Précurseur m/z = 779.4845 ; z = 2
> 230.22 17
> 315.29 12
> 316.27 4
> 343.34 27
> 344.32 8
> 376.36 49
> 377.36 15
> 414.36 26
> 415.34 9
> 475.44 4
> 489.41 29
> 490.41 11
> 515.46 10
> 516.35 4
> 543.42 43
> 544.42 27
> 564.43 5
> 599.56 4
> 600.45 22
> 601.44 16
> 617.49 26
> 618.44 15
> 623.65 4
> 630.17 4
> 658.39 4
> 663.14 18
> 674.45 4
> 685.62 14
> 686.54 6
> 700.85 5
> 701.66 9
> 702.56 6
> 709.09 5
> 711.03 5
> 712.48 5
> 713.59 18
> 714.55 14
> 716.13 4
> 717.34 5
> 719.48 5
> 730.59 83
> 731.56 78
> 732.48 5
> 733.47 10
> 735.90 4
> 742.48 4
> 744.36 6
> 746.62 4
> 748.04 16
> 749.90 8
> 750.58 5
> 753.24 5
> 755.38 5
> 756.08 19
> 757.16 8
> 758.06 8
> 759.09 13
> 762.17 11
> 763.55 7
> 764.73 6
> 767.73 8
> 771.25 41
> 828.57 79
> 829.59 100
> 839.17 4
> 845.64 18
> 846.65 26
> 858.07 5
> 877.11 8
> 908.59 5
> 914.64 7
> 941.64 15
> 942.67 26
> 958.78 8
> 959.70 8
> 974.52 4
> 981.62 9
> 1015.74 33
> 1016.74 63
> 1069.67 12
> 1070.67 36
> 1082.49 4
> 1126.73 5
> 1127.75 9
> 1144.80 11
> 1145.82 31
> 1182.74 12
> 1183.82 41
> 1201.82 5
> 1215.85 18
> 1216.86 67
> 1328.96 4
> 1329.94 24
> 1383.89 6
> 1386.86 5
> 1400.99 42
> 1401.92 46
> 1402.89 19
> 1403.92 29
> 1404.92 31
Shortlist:
1) (+229.16)-LAEGLDIQLK(+229.16) - 0.99
Calculated mass: 1556.9543 Da | Precursor mass error: +0.1 ppm | Share of listed intensity explained: 34% | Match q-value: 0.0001 | Source protein: Lysine-specific histone demethylase 2 (KDM1B, Q8NB78) | Taxon: Homo sapiens | Observed mass: 1556.954 Da | Residues the ladder does not order: none
Assigned peaks: 315.29 -> a1, 343.34 -> b1, 376.36 -> y1, 377.36 -> y1 13C, 414.36 -> b2, 415.34 -> b2 13C, 489.41 -> y2, 490.41 -> y2 13C, 515.46 -> a3, 543.42 -> b3, 600.45 -> b4, 617.49 -> y3, 712.48 -> y4-H2O, 713.59 -> b5 or y4-NH3, 730.59 -> y4, 828.57 -> b6, 845.64 -> y5, 941.64 -> b7, 958.78 -> y6, 1015.74 -> y7, 1069.67 -> b8, 1126.73 -> y8-H2O, 1127.75 -> y8-NH3, 1144.80 -> y8, 1182.74 -> b9, 1215.85 -> y9

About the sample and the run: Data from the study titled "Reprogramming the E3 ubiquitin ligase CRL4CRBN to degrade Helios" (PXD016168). Material from Homo sapiens was analysed. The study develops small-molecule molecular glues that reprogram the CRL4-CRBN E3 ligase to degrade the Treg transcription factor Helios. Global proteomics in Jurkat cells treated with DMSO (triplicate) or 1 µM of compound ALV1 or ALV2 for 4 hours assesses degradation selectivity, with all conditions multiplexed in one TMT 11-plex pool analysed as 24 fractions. Experimental condition: run type: fraction series; strain: Jurkat; material: cells; health: T-cell acute lymphoblastic leukemia cell line; time: 4 hours; tmt channels: vehicle (DMSO) x3, ALV1 1 µM, ALV2 1 µM; fraction: 17. Protease: trypsin. MS2 spectra: CID, acquired on Orbitrap Fusion Lumos. Fragments were measured at unit resolution, so match them within 0.5 m/z.